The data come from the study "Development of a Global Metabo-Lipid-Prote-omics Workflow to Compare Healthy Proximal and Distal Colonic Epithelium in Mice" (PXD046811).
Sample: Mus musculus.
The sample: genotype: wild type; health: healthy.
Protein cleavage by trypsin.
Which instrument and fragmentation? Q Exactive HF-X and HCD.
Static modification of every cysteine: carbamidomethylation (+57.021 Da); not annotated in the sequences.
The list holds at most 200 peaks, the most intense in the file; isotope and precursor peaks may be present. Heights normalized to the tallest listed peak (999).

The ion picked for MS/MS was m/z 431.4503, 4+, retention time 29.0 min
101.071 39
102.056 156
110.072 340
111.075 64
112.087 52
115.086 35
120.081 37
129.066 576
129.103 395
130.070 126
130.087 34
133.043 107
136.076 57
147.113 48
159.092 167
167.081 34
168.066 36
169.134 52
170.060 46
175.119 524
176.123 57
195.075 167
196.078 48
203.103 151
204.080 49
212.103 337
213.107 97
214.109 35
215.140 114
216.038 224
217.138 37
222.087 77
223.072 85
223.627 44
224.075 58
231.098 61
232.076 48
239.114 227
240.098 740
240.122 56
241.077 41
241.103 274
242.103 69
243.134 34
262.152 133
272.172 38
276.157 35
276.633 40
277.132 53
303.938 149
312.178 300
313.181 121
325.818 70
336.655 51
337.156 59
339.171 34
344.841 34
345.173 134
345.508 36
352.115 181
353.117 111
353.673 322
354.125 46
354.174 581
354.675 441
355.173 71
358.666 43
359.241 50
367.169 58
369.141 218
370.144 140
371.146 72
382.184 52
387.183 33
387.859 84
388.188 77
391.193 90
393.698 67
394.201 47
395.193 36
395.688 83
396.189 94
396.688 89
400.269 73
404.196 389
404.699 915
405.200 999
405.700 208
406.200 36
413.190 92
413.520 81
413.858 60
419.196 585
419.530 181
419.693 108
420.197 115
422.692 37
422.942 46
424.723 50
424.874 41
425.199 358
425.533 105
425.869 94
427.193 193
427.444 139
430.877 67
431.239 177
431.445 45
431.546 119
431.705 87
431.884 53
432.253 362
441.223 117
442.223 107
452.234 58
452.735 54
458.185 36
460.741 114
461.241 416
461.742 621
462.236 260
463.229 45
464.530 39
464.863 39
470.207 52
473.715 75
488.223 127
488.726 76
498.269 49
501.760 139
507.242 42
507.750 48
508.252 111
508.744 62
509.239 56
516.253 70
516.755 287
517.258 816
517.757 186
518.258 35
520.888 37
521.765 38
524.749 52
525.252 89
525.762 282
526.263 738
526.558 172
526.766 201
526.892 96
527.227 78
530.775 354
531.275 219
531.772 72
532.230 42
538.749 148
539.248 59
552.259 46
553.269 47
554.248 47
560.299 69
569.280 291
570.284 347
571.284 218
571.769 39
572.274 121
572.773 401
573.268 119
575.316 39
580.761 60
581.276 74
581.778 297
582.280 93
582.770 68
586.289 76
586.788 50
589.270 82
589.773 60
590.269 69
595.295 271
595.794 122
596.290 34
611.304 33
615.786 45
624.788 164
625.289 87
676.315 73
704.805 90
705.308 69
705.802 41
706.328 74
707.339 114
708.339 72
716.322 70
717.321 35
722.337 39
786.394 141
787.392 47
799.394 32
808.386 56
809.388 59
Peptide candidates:
#1 KWCATTHNYDRDR, 0.90
Elemental formula: C72H107N25O23S
Monoisotopic mass: 1721.7692 Da
Bonds covered: 8 of 12
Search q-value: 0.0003
Neutral mass: 1721.772 Da
Order taken from the database: H7-D10, R11-D12
Peak labels: 110.072 immonium H, 111.075 immonium H M+1, 112.087 immonium R-NH3, 133.043 immonium C(cam), 136.076 immonium Y, 159.092 immonium W, 175.119 y1, 176.123 y1 M+1, 223.627 y3^2+, 325.818 y7^3+, 427.193 p-NH3^4+, 427.444 p-NH3^4+ M+1, 458.185 b3-NH3, 470.207 y11^3+, 488.223 y7^2+, 488.726 y7^2+ M+1, 532.230 y12^3+, 538.749 y8^2+, 539.248 y8^2+ M+1, 580.761 y9-NH3^2+, 589.270 y9^2+, 589.773 y9^2+ M+1, 590.269 y9^2+ M+2, 615.786 y10-H2O^2+, 624.788 y10^2+, 625.289 y10^2+ M+1, 704.805 y11^2+, 705.308 y11^2+ M+1, 706.328 y5-H2O